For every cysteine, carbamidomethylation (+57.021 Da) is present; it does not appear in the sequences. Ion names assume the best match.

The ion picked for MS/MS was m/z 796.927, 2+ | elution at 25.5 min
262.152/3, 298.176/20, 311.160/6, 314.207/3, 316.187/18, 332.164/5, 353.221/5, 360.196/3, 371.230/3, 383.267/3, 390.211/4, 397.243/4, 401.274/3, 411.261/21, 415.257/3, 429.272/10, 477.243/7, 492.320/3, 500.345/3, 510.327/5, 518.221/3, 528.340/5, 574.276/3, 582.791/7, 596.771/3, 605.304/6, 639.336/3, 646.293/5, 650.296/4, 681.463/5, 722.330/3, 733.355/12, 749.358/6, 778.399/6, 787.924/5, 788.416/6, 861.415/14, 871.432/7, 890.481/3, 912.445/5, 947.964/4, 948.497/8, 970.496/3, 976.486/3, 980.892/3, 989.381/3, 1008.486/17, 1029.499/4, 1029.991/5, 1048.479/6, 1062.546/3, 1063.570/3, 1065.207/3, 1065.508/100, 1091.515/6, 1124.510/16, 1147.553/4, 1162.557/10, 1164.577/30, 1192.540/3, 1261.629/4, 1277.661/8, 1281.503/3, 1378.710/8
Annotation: 262.152 y2; 390.211 y4; 477.243 y5; 605.304 y6; 733.355 y7; 861.415 y8; 1008.486 y9; 1065.508 y10; 1164.577 y11; 582.791 y11 2+; 1277.661 y12; 639.336 y12 2+; 1378.710 y13; 316.187 b3; 429.272 b4; 528.340 b5; 1048.479 y10-NH3; 1147.553 y11-NH3; 574.276 y11-NH3 2+; 298.176 b3-H2O; 411.261 b4-H2O; 510.327 b5-H2O; 401.274 a4; 500.345 a5; 787.924 precursor-H2O 2+; 788.416 precursor-NH3 2+; 314.207 TLV internal; 371.230 TLVG internal
Possible peptides: {"TLTLVGFQQQSGASR": 0.99}
Share of listed intensity explained: 67%; Backbone bonds with an ion: 11 of 14; Protein's organism: Myxococcus xanthus; Measured neutral mass: 1591.839 Da

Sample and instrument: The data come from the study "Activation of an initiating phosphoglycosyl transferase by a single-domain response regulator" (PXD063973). The sample was prepared from Myxococcus xanthus DK 1622. The peptides come from proteins digested with trypsin. MS instrument: Orbitrap Exploris 480 | fragmentation: HCD.